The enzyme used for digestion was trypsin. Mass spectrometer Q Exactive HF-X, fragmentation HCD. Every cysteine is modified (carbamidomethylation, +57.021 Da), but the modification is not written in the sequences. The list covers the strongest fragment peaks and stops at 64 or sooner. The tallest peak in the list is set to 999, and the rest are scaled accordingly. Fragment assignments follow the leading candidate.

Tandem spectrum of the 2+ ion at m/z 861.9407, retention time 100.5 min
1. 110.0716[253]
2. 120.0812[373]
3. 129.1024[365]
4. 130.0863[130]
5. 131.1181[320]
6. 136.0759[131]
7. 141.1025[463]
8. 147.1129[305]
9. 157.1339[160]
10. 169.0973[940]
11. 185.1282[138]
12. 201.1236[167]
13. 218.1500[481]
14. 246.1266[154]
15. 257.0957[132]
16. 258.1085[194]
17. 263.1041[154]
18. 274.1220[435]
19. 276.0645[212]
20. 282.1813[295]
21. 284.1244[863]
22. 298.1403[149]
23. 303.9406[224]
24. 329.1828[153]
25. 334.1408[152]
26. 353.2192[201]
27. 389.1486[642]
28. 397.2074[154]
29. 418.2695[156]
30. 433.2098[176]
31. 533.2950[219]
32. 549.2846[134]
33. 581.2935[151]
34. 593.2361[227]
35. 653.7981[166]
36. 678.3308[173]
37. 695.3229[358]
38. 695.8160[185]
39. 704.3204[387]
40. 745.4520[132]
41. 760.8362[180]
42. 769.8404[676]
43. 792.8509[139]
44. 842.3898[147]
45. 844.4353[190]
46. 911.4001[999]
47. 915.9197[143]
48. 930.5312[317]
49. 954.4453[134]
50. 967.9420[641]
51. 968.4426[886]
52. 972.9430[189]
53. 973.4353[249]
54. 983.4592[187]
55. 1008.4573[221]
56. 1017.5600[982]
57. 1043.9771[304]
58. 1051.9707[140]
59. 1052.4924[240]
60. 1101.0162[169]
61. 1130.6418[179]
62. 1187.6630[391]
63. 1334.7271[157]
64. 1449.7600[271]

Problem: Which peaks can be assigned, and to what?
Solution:
| m/z | ion |
|---|---|
| 147.1129 | y(1) |
| 218.1500 | y(2) |
| 418.2695 | y(4) |
| 533.2950 | y(5) |
| 745.4520 | y(7) |
| 930.5312 | y(9) |
| 1017.5600 | y(10) |
| 1130.6418 | y(11) |
| 1187.6630 | y(12) |
| 1334.7271 | y(13) |
| 1449.7600 | y(14) |
| 274.1220 | b(2) |
| 389.1486 | b(3) |
| 593.2361 | b(5) |
| 129.1024 | y(1)-H2O |
| 130.0863 | y(1)-NH3 |
| 201.1236 | y(2)-NH3 |
| 246.1266 | a(2) |
| 433.2098 | DFGI internal |
| 120.0812 | immonium F |

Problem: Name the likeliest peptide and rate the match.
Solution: LCDFGISGQLVDSIAK
Posterior probability: 99%
Close rivals: none in contention

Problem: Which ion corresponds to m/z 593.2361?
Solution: The identity of the m/z 593.2361 peak is b(5): the first 5 residues (LCDFG), charge 1+.

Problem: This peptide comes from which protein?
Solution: Dual specificity mitogen-activated protein kinase kinase 4 (Map2k4, P47809), residues 243 to 258.